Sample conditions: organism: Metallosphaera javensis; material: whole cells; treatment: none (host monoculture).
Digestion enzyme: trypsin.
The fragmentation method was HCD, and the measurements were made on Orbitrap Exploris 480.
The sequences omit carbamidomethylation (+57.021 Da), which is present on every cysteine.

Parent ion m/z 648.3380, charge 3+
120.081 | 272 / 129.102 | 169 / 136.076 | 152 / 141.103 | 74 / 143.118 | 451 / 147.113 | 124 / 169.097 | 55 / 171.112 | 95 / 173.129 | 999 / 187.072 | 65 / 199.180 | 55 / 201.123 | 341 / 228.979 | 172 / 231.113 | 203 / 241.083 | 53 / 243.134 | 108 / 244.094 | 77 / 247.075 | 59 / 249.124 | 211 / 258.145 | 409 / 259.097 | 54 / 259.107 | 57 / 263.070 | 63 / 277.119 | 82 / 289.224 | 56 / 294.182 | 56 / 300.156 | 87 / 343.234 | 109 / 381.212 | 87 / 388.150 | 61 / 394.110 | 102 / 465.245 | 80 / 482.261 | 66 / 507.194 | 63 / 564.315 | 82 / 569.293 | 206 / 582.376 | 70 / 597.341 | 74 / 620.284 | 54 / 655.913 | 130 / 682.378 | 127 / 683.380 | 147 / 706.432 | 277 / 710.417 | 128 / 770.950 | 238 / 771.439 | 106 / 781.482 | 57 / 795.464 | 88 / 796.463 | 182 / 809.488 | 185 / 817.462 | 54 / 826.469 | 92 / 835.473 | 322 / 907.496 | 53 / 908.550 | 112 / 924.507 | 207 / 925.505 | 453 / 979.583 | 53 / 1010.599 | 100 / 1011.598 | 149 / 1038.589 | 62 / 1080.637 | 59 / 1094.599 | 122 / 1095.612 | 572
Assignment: MDM[Oxidation]LIDQTAVVIDHVVK, 65%; or M[Oxidation]DMLIDQTAVVIDHVVK, 30%
Same sequence; the site is what is uncertain.
Ion assignments for the leading candidate: 129.10 y1-H2O+, 147.11 y1+, 173.13 y3++, 247.08 b2+, 394.11 b3+, 465.25 int VIDH, 507.19 b4+, 597.34 y5+, 620.28 b5+, 710.42 y6+, 809.49 y7+, 908.55 y8+, 979.58 y9+, 1080.64 y10+